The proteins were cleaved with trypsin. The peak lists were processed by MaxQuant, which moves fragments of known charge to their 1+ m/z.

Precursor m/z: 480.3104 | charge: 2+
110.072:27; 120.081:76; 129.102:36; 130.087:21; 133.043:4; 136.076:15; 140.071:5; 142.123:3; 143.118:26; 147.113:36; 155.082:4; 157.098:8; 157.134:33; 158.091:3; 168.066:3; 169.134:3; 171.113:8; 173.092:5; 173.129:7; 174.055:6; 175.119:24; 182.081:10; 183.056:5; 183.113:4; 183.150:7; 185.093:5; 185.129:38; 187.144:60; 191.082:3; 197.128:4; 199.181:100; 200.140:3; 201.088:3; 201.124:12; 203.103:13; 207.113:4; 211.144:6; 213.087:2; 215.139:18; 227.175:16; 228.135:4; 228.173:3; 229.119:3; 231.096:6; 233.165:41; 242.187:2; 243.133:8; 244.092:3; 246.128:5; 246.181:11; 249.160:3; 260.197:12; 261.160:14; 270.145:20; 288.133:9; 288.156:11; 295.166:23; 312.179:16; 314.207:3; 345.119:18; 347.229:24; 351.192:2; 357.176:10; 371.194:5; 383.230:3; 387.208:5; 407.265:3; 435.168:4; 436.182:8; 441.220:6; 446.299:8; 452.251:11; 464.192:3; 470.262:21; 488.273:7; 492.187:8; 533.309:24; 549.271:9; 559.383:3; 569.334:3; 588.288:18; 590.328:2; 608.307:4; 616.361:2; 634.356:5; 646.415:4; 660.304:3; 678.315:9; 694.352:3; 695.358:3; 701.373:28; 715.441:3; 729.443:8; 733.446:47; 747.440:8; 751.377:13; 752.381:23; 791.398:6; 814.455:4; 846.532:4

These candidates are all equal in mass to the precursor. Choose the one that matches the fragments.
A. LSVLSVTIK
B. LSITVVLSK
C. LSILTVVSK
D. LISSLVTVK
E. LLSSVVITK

Chosen: D (LISSLVTVK).

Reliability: 0.99
Marked peaks:
147.11  y1
246.18  y2
347.23  y3
446.30  y4
559.38  y5
646.42  y6
733.45  y7
846.53  y8
227.18  b2
314.21  b3
129.10  y1-H2O
130.09  y1-NH3
228.17  y2-H2O
215.14  y4-NH3++
715.44  y7-H2O
383.23  b4-H2O
199.18  a2
270.15  int ISS-H2O
288.16  int ISS